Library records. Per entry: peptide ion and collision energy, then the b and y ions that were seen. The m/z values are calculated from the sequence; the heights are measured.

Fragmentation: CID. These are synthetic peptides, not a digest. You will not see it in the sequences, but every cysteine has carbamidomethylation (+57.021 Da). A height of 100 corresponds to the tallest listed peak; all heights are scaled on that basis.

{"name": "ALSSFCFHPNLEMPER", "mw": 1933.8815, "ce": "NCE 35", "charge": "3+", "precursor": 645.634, "masses": [272.160,493.242,532.255,561.772,635.306,637.803,715.321,788.855,832.371,875.887], "heights": [1.0,2.0,1.0,2.0,4.0,4.0,10.0,14.0,16.0,100.0], "assignment": ["b3","y8++","y4","y9++","y10++","b11++","y11++","y12++","y13++","y14++"]}

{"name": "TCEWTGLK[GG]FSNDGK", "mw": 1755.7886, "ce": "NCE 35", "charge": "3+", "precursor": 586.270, "masses": [204.134,217.106,260.622,262.086,319.161,334.156,391.128,433.204,455.225,520.236,540.278,545.753,577.208,590.801,619.287,662.803,667.305,678.255,683.841,719.825,735.277,748.362,777.338,805.849,828.378,848.361,909.442,1022.527,1079.548,1090.499,1180.596], "heights": [7.0,2.0,9.0,13.0,2.0,2.0,8.0,9.0,29.0,65.0,16.0,13.0,100.0,3.0,7.0,22.0,53.0,8.0,22.0,8.0,9.0,74.0,14.0,8.0,12.0,10.0,13.0,1.0,3.0,1.0,1.0], "assignment": ["y2","y4++","y5++","b2","y3","y6++","b3","y4","y7++","y5","y9++","b8++","b4","y10++","b9++","b10++","y6","b5","y11++","b11++","b6","y12++","b12++","b13++","y13++","b7","y7","y8","y9","b8","y10"]}

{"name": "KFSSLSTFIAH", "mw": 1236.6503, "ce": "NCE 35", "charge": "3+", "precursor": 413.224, "masses": [156.077,294.661,338.177,340.198,449.737,487.266,563.319], "heights": [50.0,50.0,50.0,100.0,50.0,100.0,50.0], "assignment": ["y1","y5++","y6++","y3","b8++","y4","b5"]}

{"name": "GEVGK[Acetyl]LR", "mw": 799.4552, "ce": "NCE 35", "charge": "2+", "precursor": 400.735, "masses": [175.119,187.071,258.169,286.140,288.203,307.703,343.161,372.224,458.309,513.267,515.330,614.398,626.351], "heights": [6.0,42.0,10.0,31.0,18.0,82.0,5.0,5.0,8.0,12.0,100.0,81.0,7.0], "assignment": ["y1","b2","y4++","b3","y2","y5++","b4","y6++","y3","b5","y4","y5","b6"]}

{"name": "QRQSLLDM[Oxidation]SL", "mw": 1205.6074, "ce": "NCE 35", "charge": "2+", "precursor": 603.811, "masses": [219.134,285.167,366.169,413.226,421.230,481.196,494.748,500.258,538.264,594.280,613.342,707.364,726.426,794.396,841.453,922.455,988.488], "heights": [8.0,4.0,10.0,4.0,2.0,33.0,15.0,6.0,49.0,100.0,18.0,4.0,38.0,2.0,16.0,5.0,9.0], "assignment": ["y2","b2","y3","b3","b7++","y4","b8++","b4","b9++","y5","b5","y6","b6","y7","b7","y8","b8"]}

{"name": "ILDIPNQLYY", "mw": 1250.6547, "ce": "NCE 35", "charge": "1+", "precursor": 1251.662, "masses": [586.287,666.382,794.441,797.383,907.525,910.467,1025.494,1070.588], "heights": [1.0,1.0,15.0,100.0,27.0,10.0,5.0,42.0], "assignment": ["y4","b6","b7","y6","b8","y7","y8","b9"]}

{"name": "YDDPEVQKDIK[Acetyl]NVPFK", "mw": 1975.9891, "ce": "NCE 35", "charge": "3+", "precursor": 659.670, "masses": [279.098,391.234,394.124,444.271,490.302,491.177,545.738,565.832,602.280,604.345,620.220,629.861,679.396,687.333,719.288,744.354,774.451,792.443,793.888,847.347,849.957,887.535,907.470,915.949,1002.562], "heights": [10.0,8.0,15.0,2.0,1.0,1.0,2.0,6.0,2.0,5.0,3.0,6.0,3.0,1.0,4.0,9.0,11.0,100.0,21.0,2.0,87.0,2.0,23.0,1.0,2.0], "assignment": ["b2","y3","b3","y7++","y4","b4","b9++","y9++","b10++","y5","b5","y10++","y11++","b11++","b6","b12++","y6","y13++","b13++","b7","y14++","y7","y15++","b15++","y8"]}

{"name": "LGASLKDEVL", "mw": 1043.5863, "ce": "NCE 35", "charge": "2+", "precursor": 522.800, "masses": [171.113,231.170,242.150,329.182,407.719,437.748,442.266,457.253,466.258,475.240,570.361,603.335,685.388,716.419,803.451,814.430,874.488,913.499,931.509], "heights": [4.0,5.0,5.0,9.0,5.0,3.0,15.0,85.0,2.0,2.0,5.0,15.0,3.0,8.0,12.0,31.0,9.0,100.0,5.0], "assignment": ["b2","y2","b3","b4","b8++","y8++","b5","b9++","y9++","y4","b6","y5","b7","y6","y7","b8","y8","b9","y9"]}

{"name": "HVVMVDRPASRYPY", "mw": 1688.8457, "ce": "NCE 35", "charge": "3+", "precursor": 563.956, "masses": [237.135,279.134,336.203,419.224,503.269,505.264,546.785,612.312,677.832,681.339,727.366,754.893,776.901,853.420], "heights": [7.0,7.0,1.0,3.0,4.0,11.0,2.0,2.0,12.0,2.0,100.0,11.0,29.0,3.0], "assignment": ["b2","y2","b3","b7++","b9++","y8++","b10++","y10++","y11++","b6","y12++","b13++","y13++","y7"]}